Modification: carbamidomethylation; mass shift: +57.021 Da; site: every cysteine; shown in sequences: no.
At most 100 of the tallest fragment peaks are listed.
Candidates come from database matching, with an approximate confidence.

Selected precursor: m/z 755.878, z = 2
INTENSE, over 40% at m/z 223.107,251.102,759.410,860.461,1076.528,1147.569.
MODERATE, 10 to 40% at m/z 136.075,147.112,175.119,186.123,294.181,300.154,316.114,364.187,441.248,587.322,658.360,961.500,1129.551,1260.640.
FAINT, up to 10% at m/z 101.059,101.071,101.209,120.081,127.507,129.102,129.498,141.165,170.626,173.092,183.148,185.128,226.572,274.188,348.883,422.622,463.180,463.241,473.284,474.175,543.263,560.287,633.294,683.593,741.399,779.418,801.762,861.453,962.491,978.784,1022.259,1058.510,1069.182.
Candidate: SYIADTTTANAQVR, firm, 99%
Modifications: none
Formula: C63H103N19O24
Intensity explained: 74%
Bonds covered: 11 of 13
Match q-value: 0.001
Protein's organism: Marchantia polymorpha
Peak labels: 251.102: b2, 1147.569: y11, 223.107: a2, 1076.528: y10, 860.461: y8, 759.410: y7, 961.500: y9, 364.187: b3, 175.119: y1, 658.360: y6, 587.322: y5, 1260.640: y12, 136.075: immonium Y, 1129.551: y11-H2O, 300.154: internal IAD, 1058.510: y10-H2O, 185.128: internal IA, 741.399: y7-H2O, 101.071: immonium Q, 473.284: y4, 633.294: b6-H2O, 173.092: internal TA, 274.188: y2

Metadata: Organism: Marchantia polymorpha. Recorded for this sample: run type: fraction series; material: thallus with rhizoids; pooled conditions: Tak-1, Tak-2, Mpfer-1, Mpmri-1; extract: strong cation exchange fractionation; fraction: SCX fraction 5. The sample was digested using trypsin. Acquired on Q Exactive Plus with HCD.